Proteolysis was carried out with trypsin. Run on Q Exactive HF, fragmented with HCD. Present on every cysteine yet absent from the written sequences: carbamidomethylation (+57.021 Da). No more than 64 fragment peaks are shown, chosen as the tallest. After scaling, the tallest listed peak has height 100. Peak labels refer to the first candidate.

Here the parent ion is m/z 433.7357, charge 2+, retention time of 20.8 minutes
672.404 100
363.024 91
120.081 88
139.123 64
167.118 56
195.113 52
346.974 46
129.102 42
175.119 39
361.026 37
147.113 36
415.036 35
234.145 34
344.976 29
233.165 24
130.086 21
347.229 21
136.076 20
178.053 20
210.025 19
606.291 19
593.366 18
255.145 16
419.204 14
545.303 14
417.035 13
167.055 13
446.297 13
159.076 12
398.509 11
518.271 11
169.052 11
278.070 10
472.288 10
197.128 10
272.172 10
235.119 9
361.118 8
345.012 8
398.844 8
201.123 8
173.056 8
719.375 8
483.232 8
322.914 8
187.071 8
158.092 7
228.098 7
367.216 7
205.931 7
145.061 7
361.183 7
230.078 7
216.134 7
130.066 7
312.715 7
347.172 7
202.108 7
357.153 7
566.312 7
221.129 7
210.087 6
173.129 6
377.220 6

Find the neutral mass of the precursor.
The expression (m/z − 1.00728) × 2 evaluates to 865.457 Da.

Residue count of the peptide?
8 residues long.

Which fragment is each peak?
* 147.113 = y1 +K
* 234.145 = y2 +S
* 347.229 = y3 +I
* 446.297 = y4 +V
* 593.366 = y5 +F
* 173.056 = b2 +DG
* 129.102 = y1-H2O
* 130.086 = y1-NH3
* 216.134 = y2-H2O
* 367.216 = y7-H2O²⁺
* 145.061 = a2
* 120.081 = immonium F

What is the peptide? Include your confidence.
DGTFVISK
Confidence in the match: secure, 99%

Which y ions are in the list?
y1, y2, y3, y4 and y5.

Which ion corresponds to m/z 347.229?
The ion y3 accounts for m/z 347.229: the last 3 residues (ISK), charge 1+.

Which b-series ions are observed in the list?
b2.

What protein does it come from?
Phosphatidylglycerophosphatase and protein-tyrosine phosphatase 1 (PTPMT1, Q8WUK0), residues 193 to 200.